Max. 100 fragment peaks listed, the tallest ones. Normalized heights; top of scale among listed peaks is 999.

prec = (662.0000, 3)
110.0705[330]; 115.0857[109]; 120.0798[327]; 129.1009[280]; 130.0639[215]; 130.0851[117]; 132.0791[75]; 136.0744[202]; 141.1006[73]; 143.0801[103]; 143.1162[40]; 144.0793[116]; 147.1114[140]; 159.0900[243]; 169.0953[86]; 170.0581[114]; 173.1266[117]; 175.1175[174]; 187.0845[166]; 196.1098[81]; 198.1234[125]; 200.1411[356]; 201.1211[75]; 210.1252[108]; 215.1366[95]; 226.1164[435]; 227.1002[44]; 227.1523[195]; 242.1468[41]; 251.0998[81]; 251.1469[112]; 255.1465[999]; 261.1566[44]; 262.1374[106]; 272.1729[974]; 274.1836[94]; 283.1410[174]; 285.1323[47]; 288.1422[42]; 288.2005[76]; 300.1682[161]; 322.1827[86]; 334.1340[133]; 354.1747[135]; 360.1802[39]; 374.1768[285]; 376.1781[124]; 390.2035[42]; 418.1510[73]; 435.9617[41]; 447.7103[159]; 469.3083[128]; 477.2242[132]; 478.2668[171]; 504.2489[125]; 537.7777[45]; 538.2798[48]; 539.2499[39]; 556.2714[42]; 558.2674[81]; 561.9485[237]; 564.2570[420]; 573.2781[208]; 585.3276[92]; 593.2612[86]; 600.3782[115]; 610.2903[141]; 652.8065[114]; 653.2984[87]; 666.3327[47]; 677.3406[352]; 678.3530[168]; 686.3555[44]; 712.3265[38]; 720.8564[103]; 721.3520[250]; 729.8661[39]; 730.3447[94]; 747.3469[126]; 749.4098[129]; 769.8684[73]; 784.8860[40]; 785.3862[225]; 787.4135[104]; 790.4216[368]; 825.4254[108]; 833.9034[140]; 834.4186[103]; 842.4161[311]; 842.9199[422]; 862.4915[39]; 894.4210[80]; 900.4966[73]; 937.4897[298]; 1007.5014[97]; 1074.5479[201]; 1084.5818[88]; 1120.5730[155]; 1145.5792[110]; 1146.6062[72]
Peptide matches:
1. WLPQQN(deam)AAHFLLSTNDK: tentative
2. WLPQQNAAHFLLSTNDK picked at isotope +1: doubtful
3. WLPQ(deam)QNAAHFLLSTNDK: doubtful
4. WLPQQ(deam)NAAHFLLSTNDK: doubtful
Protein: Serine/threonine-protein phosphatase 2A 55 kDa regulatory subunit B delta isoform (PPP2R2D, Q66LE6) | Residues: 107-123 | Protein's organism: Homo sapiens
Explained peaks, assuming the first: 147.11 (y1); 262.14 (y2); 376.18 (y3); 477.22 (y4); 564.26 (y5); 677.34 (y6); 790.42 (y7); 937.49 (y8); 1074.55 (y9); 537.78 (y9²⁺); 1145.58 (y10); 666.33 (y12²⁺); 300.17 (b2); 129.10 (y1-H2O); 130.09 (y1-NH3); 721.35 (y13-H2O²⁺); 785.39 (y14-H2O²⁺); 833.90 (y15-H2O²⁺); 272.17 (a2); 354.17 (int. PQQ); 418.15 (int. STND); 110.07 (H immonium); 120.08 (F immonium); 159.09 (W immonium); 538.28 (y9²⁺+i)

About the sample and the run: Taxon: Homo sapiens. Proteins were cut into peptides with trypsin. Peptides were fragmented with HCD.